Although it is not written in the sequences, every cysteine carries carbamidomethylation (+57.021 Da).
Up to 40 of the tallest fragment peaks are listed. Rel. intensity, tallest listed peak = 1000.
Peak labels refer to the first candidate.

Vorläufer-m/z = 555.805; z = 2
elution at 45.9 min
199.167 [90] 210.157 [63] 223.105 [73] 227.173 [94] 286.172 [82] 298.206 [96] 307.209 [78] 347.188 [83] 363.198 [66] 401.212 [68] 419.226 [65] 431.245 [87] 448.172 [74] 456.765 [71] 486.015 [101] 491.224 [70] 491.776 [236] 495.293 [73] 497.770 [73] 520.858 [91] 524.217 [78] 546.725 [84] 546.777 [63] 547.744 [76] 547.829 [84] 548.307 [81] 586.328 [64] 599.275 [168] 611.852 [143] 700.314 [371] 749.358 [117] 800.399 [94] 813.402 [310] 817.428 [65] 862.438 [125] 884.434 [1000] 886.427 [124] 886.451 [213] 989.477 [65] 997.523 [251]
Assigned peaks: 599.28 y(5); 700.31 y(6); 813.40 y(7); 884.43 y(8); 997.52 y(9); 227.17 b(2)
Candidate: IIALTSYDSK, very high, 99%
Modifications: none
Calculated mass: 1109.5968 Da
Matched intensity: 41%
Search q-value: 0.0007
Precursor neutral mass: 1109.595 Da
Stretches of unproven order: S6-K10

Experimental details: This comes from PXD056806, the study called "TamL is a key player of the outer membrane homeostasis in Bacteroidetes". Organism(s): Flavobacterium johnsoniae. Sample conditions: medium: CYE medium. Protease: trypsin. Analysis was carried out on timsTOF Pro.